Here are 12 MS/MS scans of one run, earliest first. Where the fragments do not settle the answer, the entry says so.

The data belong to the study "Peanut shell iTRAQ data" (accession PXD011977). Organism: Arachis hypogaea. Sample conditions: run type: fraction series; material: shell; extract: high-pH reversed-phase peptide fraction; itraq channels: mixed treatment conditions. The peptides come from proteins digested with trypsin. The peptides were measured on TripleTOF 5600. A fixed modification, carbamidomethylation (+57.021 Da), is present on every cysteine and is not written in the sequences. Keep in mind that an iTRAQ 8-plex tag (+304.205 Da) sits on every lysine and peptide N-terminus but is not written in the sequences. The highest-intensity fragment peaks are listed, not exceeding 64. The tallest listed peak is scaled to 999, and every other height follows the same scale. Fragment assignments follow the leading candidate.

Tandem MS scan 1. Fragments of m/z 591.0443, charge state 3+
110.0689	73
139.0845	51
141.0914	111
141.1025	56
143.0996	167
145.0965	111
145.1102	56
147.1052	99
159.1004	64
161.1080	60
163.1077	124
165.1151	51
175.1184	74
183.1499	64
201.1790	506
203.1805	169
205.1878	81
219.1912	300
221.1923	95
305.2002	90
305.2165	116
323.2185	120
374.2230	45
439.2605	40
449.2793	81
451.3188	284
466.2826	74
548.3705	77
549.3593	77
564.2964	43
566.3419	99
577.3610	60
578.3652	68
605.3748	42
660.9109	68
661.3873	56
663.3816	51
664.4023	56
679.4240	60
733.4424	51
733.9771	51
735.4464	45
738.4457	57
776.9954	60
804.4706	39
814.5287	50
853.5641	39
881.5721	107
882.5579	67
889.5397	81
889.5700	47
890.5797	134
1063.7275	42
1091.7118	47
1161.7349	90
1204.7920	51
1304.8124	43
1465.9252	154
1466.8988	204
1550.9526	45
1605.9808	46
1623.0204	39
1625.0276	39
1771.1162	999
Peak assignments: 451.32 -> y1 +K | 566.34 -> y2 +D | 679.42 -> y3 +L | 889.57 -> y5 +PL | 881.57 -> b3 +SGK | 1091.71 -> b5 +PL | 1204.79 -> b6 +L | 853.56 -> a3 | 305.22 -> tag ion | 890.58 -> y5 iso1
Candidates, best first:
  SGKPLLDK picked at isotope +1, about even, 50%

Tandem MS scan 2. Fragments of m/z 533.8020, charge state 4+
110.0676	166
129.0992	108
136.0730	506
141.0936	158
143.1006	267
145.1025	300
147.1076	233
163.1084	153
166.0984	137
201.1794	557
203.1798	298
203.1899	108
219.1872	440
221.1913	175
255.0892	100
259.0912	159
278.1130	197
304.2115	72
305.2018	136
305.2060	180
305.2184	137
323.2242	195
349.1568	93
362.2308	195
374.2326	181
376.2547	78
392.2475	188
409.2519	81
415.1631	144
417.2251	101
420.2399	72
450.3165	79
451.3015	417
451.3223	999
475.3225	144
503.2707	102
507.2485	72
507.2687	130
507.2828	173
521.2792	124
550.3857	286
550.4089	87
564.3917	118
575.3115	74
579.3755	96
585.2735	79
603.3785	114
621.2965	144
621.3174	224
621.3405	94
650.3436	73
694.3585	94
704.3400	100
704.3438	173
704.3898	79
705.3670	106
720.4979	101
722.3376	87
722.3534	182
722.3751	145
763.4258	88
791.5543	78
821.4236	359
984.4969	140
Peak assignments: 451.32 -> y1 +K | 550.39 -> y2 +V | 720.50 -> y4 +GI | 392.25 -> b1 +S | 507.27 -> b2 +N[+0.9840] | 621.32 -> b3 +N | 722.35 -> b4 +T | 821.42 -> b5 +V | 984.50 -> b6 +Y | 704.34 -> b4-H2O | 136.07 -> imm. Y
Candidates, best first:
  SN[+0.9840]NTVYNATAAGIVK, more likely than not, 80%
  SNN[+0.9840]TVYNATAAGIVK, less likely, 15%

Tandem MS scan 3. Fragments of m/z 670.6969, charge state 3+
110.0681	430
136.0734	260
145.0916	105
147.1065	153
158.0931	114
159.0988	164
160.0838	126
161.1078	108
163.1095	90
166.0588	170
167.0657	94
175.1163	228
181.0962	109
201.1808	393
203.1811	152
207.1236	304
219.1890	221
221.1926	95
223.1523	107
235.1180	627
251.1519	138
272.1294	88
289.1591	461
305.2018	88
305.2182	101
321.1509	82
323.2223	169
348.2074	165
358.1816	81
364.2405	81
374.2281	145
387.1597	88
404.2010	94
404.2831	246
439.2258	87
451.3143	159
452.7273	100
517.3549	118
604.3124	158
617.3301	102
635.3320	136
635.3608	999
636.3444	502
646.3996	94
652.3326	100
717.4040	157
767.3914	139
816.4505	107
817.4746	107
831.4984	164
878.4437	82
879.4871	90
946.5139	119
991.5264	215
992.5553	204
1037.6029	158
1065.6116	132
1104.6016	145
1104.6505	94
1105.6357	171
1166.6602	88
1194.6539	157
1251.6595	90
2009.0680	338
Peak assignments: 175.12 -> y1 +R | 289.16 -> y3 +GG | 604.31 -> y6 +LSN[+0.9840] | 816.45 -> y8 +VL | 404.28 -> b1 +V | 517.35 -> b2 +I | 646.40 -> b3 +E | 831.50 -> b5 +QG | 1065.61 -> b7 +PH | 1194.65 -> b8 +E | 158.09 -> y1-NH3 | 387.16 -> y4-NH3 | 1037.60 -> a7
Candidates, best first:
  VIEQGPHEVLLSN[+0.9840]GGR, almost certain, 99%

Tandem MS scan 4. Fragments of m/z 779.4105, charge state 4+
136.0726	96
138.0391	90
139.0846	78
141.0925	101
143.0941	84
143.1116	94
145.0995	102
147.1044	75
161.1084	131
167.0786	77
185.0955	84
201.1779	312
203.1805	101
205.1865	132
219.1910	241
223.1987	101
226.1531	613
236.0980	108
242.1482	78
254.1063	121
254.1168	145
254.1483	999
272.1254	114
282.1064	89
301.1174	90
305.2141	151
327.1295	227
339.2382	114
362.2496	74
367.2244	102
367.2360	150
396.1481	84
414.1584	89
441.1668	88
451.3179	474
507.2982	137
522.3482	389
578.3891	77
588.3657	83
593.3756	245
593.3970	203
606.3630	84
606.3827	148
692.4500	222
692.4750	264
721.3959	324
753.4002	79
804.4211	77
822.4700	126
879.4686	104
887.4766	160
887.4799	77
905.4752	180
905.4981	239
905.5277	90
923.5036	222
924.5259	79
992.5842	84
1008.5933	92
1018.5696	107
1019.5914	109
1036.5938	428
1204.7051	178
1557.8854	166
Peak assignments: 451.32 -> y1 +K | 522.35 -> y2 +A | 593.40 -> y3 +A | 692.45 -> y4 +V | 1204.71 -> y9 | 507.30 -> b2 +TT | 606.38 -> b3 +V | 721.40 -> b4 +D | 923.50 -> b6 +TT | 1036.59 -> b7 +L | 588.37 -> b3-H2O | 905.50 -> b6-H2O | 1018.57 -> b7-H2O | 578.39 -> a3 | 1008.59 -> a7 | 242.15 -> internal-VAA | 272.13 -> internal-PSS | 327.13 -> internal-PND | 305.21 -> tag ion
Candidates, best first:
  TTVDTTLPSSVSTTTNPNDSVVAAK, highly likely, 90%

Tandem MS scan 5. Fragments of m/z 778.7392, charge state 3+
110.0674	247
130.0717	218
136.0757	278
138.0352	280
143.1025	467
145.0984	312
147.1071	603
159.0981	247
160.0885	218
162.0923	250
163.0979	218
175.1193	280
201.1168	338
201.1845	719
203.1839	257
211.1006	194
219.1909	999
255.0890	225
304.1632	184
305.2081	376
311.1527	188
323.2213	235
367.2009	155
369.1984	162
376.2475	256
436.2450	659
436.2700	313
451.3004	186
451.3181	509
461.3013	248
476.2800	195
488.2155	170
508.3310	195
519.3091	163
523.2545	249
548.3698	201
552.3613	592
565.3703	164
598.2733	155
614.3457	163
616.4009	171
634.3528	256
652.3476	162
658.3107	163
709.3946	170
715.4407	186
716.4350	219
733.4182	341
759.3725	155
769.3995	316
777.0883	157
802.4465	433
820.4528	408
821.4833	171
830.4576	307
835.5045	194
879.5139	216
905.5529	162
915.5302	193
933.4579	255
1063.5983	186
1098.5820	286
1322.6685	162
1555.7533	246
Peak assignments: 451.32 -> y1 +K | 552.36 -> y2 +T | 715.44 -> y3 +Y | 830.46 -> y4 +N[+0.9840] | 436.25 -> b1 +M | 634.35 -> b3 +PT | 733.42 -> b4 +V | 820.45 -> b5 +S | 802.45 -> b5-H2O | 915.53 -> b6-H2O | 136.08 -> imm. Y
Candidates, best first:
  MPTVSIEQAQNN[+0.9840]YTK picked at isotope +1, about even, 60%
  MPTVSIEQAQN[+0.9840]N[+0.9840]YTK, less likely, 20%
  MPTVSIEQ[+0.9840]AQNN[+0.9840]YTK, less likely, 5%

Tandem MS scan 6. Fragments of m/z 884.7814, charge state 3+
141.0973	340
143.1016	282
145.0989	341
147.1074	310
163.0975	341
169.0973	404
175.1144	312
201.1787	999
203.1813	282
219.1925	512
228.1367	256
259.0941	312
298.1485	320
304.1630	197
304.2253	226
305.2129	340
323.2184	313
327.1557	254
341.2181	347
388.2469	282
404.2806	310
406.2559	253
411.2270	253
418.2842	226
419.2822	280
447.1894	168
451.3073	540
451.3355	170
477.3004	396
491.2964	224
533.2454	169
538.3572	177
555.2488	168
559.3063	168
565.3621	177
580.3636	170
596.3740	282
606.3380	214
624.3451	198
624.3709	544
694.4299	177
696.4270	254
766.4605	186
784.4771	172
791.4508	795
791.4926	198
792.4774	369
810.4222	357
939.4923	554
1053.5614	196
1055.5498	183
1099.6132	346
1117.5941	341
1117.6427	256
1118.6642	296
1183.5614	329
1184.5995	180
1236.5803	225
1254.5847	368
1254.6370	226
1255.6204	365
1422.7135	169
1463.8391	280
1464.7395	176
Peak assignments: 565.36 -> y2 +NK | 791.45 -> y4 +PE | 1117.59 -> y7 +PTQ | 559.31 -> y7++ | 406.26 -> b1 +T | 477.30 -> b2 +A | 624.37 -> b3 +F | 939.49 -> b5 +WE | 1183.56 -> b7 +N[+0.9840]E | 1254.58 -> b8 +A | 1099.61 -> y7-H2O | 1236.58 -> b8-H2O | 596.37 -> a3 | 305.21 -> tag ion
Candidates, best first:
  TAFWEN[+0.9840]EAPALPTQPENK, highly likely, 95%

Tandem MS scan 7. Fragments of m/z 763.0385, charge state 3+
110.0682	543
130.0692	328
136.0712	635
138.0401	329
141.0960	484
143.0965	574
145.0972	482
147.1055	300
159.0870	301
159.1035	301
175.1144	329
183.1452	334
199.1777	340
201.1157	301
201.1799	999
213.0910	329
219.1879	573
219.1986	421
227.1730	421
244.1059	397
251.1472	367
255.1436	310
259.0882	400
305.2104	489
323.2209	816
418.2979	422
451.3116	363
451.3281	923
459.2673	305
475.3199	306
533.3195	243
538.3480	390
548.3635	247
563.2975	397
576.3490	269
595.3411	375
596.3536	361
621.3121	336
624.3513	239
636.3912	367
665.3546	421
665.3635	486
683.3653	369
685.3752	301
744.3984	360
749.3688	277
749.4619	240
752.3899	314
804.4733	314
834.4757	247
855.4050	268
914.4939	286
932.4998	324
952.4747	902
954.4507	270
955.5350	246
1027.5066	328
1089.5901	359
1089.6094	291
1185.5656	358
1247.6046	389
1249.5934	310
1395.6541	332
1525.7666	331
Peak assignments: 563.30 -> y4 | 749.37 -> y5 +W | 596.35 -> b3 +PGH | 683.37 -> b4 +S | 255.14 -> y2-NH3 | 665.36 -> b4-H2O | 305.21 -> tag ion
Candidates, best first:
  PGHSPLFGYDYWYQPR, more likely than not, 65%

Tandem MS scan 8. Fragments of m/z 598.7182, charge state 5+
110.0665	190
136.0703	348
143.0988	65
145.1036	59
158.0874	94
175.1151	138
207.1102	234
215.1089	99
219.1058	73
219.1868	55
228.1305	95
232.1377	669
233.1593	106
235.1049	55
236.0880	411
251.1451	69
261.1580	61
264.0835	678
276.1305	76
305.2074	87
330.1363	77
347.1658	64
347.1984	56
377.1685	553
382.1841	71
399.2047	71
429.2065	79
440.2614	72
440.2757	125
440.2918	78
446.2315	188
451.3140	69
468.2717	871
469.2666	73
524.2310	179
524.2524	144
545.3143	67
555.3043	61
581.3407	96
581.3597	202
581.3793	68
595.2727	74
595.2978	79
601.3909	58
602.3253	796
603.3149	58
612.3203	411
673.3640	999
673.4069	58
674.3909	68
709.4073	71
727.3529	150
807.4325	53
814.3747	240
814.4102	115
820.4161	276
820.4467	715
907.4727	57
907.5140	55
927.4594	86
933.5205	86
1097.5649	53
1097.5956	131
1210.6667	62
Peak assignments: 399.20 -> y3 +HSR | 555.30 -> y5 +GV | 612.32 -> y6 +G | 727.35 -> y7 +D | 814.37 -> y8 +S | 927.46 -> y9 +L | 1097.56 -> y11 +GL | 1210.67 -> y12 +I | 468.27 -> b1 +Y | 581.36 -> b2 +I | 709.41 -> b3 +Q | 382.18 -> y3-NH3 | 595.30 -> y6-NH3 | 820.45 -> b4-H2O | 907.47 -> b5-H2O | 440.28 -> a1
Candidates, best first:
  YIQESFAN[+0.9840]GTLHLIGLLSDGGVHSR, about even, 50%
  YIQESFANGTLHLIGLLSDGGVHSR picked at isotope +1, about even, 40%

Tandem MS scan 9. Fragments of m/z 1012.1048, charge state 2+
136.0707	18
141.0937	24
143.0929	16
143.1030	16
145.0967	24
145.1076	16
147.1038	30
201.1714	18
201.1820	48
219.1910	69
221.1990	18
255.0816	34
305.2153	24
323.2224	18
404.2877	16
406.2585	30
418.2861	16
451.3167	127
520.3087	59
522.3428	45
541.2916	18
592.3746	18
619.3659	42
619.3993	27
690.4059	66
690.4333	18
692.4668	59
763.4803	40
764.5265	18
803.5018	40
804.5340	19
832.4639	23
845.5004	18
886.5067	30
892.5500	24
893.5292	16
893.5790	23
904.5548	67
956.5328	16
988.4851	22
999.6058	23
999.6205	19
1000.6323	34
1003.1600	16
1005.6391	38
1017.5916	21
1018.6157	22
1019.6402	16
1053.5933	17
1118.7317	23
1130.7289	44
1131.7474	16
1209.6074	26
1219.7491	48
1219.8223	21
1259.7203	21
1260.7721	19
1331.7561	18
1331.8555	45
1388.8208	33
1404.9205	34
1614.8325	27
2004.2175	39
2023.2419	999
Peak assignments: 451.32 -> y1 +K | 692.47 -> y4 +GLA | 892.55 -> y6 +EA | 1005.64 -> y7 +L | 1118.73 -> y8 +L | 1219.75 -> y9 +T | 406.26 -> b1 +T | 520.31 -> b2 +N | 619.37 -> b3 +V | 690.41 -> b4 +A | 803.50 -> b5 +L | 904.55 -> b6 +T | 1130.73 -> b8 +LL | 999.62 -> b7-H2O | 305.22 -> tag ion | 1000.63 -> b7-H2O iso1
Candidates, best first:
  TNVALTLLEAGLAK picked at isotope +1, more likely than not, 70%

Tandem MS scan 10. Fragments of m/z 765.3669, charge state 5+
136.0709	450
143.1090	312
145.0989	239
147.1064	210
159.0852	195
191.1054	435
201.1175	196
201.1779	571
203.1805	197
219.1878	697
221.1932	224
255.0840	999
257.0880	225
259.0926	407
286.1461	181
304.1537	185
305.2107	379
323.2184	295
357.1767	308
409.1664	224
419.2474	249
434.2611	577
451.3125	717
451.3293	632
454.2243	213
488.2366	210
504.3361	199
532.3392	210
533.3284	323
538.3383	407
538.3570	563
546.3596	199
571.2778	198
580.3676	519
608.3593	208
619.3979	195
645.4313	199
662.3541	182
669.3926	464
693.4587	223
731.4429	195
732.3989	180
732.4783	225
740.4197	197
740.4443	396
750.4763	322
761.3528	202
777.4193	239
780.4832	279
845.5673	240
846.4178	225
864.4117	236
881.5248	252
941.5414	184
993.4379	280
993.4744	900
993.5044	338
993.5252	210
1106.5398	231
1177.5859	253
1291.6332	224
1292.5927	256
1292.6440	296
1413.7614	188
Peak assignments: 451.31 -> y1 +K | 538.36 -> y2 +S | 669.39 -> y3 +M | 740.42 -> y4 +A | 434.26 -> b1 +E | 533.33 -> b2 +V | 662.35 -> b3 +E | 864.41 -> b5 +DS | 993.47 -> b6 +E | 1106.54 -> b7 +L | 1177.59 -> b8 +A | 1292.59 -> b9 +D | 846.42 -> b5-H2O | 357.18 -> internal-ADVA | 305.21 -> tag ion
Candidates, best first:
  EVEDSELADVAAVSAGNNYEVGNMIAEAMSK picked at isotope +1, less likely, 25%
  EVEDSELADVAAVSAGNNYEVGN[+0.9840]MIAEAMSK, less likely, 20%
  EVEDSELADVAAVSAGN[+0.9840]NYEVGNMIAEAMSK, less likely, 20%
  EVEDSELADVAAVSAGNN[+0.9840]YEVGNMIAEAMSK, less likely, 20%

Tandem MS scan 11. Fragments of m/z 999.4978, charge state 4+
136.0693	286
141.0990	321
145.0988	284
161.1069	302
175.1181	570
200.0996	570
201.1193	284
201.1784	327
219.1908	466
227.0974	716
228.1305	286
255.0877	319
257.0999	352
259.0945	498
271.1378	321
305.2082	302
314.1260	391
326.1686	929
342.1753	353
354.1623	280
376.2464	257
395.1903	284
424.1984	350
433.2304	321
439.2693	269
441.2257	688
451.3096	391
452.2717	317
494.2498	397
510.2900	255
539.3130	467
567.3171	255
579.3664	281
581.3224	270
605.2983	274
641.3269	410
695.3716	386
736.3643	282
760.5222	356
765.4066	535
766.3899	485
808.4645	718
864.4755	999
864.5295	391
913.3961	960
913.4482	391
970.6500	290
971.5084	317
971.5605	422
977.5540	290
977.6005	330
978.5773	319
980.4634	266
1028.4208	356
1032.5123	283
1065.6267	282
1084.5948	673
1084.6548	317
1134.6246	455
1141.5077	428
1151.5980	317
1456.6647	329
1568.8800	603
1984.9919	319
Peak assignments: 175.12 -> y1 +R | 441.23 -> y3 +HE | 913.40 -> y7 | 1028.42 -> y8 +N[+0.9840] | 1141.51 -> y9 +L | 1456.66 -> y12 +SDI | 539.31 -> b2 +FS | 765.41 -> b4 +PE | 864.48 -> b5 +V | 977.55 -> b6 +I | 424.20 -> y3-NH3 | 326.17 -> internal-PEV | 342.18 -> internal-AAQA | 395.19 -> internal-PAPE
Candidates, best first:
  FSPEVISSVQVAAQALPAPEVISDILN[+0.9840]GNWDHER picked at isotope +1, about even, 60%
  FSPEVISSVQ[+0.9840]VAAQALPAPEVISDILN[+0.9840]GNWDHER, less likely, 15%
  FSPEVISSVQVAAQ[+0.9840]ALPAPEVISDILN[+0.9840]GNWDHER, less likely, 15%

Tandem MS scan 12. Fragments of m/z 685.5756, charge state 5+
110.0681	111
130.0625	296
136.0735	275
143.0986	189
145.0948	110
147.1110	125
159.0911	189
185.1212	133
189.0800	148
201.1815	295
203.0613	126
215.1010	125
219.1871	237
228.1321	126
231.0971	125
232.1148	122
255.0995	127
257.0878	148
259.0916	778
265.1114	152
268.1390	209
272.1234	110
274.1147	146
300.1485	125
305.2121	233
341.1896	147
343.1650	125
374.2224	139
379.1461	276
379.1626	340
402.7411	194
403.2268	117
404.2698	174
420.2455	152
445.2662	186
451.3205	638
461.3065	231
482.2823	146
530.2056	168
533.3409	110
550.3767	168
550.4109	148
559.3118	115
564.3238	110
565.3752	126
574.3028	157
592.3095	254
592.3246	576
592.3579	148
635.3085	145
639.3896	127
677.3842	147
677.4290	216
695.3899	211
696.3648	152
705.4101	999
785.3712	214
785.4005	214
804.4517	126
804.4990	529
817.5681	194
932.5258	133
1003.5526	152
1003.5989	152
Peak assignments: 451.32 -> y1 +K | 550.38 -> y2 +V | 592.32 -> b3 +GTE | 705.41 -> b4 +L | 932.53 -> b6 +VQ | 1003.55 -> b7 +A | 445.27 -> b2-H2O | 574.30 -> b3-H2O | 564.32 -> a3 | 272.12 -> internal-VDG | 530.21 -> internal-PSTED | 305.21 -> tag ion
Candidates, best first:
  GTELVQAIADSLFTLPSTEDVDGPLVK, about even, 60%